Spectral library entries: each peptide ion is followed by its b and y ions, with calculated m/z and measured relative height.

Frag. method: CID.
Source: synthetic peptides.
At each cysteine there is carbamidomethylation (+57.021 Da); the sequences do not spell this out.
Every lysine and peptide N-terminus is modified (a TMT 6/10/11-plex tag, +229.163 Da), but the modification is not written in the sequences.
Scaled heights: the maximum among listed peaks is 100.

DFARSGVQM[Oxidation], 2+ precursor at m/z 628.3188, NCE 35
294.112/7 y2
345.197/49 b1
347.171/3 y6(2+)
360.206/12 b4(2+)
382.690/1 y7(2+)
393.180/2 y3
403.722/9 b5(2+)
432.232/5 b6(2+)
450.202/4 y4
456.224/7 y8(2+)
481.766/12 b7(2+)
492.266/13 b2
537.234/13 y5
545.796/100 b8(2+)
563.303/23 b3
693.335/4 y6
719.404/9 b4
764.372/9 y7
806.436/3 b5
863.457/7 b6
911.440/36 y8
962.526/14 b7
1090.584/8 b8

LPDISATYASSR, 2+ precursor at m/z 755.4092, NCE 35
342.669/2 y6(2+)
343.254/37 b1
555.334/45 b3
583.283/2 y5
584.286/2 y11(2+)
668.418/7 b4
684.331/3 y6
826.487/3 b6
842.400/10 y8
927.535/4 b7
955.484/57 y9
1070.511/2 y10
1090.598/2 b8
1161.635/4 b9
1167.564/100 y11
1248.667/2 b10
1335.699/2 b11

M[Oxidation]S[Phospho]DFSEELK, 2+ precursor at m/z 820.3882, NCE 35
374.226/1 y4(2+)
376.276/55 y1
377.206/22 b1
489.360/33 y2
491.276/3 y6(2+)
544.204/5 b2
618.402/35 y3
659.231/37 b3
747.445/19 y4
806.299/6 b4
834.477/26 y5
893.331/3 b5
981.545/100 y6
1022.374/15 b6
1096.572/58 y7
1151.417/15 b7
1263.571/6 y8
1264.501/24 b8

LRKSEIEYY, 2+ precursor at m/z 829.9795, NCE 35
343.254/1 b1
345.145/1 y2
472.326/4 b4(2+)
499.355/2 b2
536.848/31 b5(2+)
593.390/14 b6(2+)
657.911/100 b7(2+)
658.856/6 y8(2+)
716.314/4 y5
739.443/33 b8(2+)
1072.688/2 b5
1160.604/4 y7
1185.772/2 b6
1314.815/3 b7
1316.705/1 y8